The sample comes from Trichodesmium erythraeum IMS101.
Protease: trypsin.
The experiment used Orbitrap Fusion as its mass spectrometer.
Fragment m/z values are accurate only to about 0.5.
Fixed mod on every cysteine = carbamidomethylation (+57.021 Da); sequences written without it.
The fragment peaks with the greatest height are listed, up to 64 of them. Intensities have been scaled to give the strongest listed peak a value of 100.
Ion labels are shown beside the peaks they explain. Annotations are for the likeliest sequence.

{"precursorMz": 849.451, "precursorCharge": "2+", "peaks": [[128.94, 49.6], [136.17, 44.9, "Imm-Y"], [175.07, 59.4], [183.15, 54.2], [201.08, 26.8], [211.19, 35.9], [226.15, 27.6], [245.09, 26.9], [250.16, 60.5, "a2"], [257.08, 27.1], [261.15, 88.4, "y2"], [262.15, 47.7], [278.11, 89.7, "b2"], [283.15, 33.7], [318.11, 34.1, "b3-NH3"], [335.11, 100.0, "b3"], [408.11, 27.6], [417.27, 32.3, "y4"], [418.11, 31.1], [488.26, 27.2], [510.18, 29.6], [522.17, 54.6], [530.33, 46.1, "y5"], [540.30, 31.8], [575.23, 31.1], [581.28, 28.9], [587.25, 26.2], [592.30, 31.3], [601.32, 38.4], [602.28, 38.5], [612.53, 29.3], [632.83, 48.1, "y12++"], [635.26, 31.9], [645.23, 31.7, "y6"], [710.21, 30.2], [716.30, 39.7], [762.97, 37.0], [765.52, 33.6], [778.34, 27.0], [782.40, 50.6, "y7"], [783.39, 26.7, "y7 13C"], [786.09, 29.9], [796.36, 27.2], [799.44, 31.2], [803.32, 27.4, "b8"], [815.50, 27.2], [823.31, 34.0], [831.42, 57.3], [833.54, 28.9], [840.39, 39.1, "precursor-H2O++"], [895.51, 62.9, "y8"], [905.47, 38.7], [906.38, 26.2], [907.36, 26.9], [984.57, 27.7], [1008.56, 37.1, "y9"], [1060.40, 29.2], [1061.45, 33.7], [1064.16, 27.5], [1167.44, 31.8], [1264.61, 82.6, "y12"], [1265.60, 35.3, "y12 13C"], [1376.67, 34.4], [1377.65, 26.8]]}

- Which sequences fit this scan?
  NYGVGAQILHDLGVNK - 99%

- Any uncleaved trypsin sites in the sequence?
  Count: 0.

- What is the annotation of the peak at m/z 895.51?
  m/z 895.51, ion y8, the last 8 residues (LHDLGVNK), charge 1+.